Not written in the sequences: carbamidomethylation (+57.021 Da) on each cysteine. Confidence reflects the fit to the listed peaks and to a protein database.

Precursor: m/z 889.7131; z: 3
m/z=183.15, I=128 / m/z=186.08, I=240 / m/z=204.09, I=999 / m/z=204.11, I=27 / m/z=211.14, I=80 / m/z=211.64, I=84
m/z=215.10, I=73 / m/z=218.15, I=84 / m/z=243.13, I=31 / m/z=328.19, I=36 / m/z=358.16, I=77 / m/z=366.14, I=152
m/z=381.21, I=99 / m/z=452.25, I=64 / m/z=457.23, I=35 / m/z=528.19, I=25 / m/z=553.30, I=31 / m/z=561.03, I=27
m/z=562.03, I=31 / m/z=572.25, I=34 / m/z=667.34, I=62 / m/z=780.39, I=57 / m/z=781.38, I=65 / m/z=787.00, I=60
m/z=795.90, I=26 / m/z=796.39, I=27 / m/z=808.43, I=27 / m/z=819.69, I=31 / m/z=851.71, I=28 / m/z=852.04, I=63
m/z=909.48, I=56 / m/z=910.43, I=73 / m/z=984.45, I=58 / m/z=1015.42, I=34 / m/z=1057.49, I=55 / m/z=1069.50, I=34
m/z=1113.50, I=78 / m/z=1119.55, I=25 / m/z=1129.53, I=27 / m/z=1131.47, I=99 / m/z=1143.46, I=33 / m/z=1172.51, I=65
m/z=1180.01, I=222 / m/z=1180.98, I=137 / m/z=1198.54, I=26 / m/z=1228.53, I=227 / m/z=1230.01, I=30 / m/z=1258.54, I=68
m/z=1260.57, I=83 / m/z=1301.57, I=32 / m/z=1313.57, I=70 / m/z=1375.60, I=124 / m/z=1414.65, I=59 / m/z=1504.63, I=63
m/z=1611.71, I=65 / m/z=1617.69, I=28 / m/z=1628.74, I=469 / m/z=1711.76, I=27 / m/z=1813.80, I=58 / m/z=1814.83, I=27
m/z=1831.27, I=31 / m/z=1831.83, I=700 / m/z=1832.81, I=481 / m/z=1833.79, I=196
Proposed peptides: {"VDLEDFENNTAYAK with an N-glycan of about 1038 Da, composition not settled": "fairly confident, 90%"}
Interpreted peaks: 218.15 (y2) | 381.21 (y3) | 452.25 (y4) | 553.30 (y5) | 667.34 (y6) | 781.38 (y7) | 910.43 (y8) | 1057.49 (y9) | 1172.51 (y10) | 1301.57 (y11) | 1414.65 (y12) | 215.10 (b2) | 328.19 (b3) | 457.23 (b4) | 572.25 (b5) | 186.08 (oxonium HexNAc-H2O) | 204.09 (oxonium HexNAc) | 366.14 (oxonium HexHexNAc) | 528.19 (oxonium Hex2HexNAc) | 787.00 (Y4 3+) | 1180.01 (Y4 2+) | 1628.74 (Y0) | 1831.83 (Y1) | 243.13 (int(LE)) | 358.16 (int(DLE))

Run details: The specimen is from Homo sapiens. Experimental condition: material: aortic valve leaflet; extract: 4 M guanidine hydrochloride extract (core matrisome), deglycosylated. Protease used: trypsin. Fragmentation: HCD; instrument: Q Exactive HF.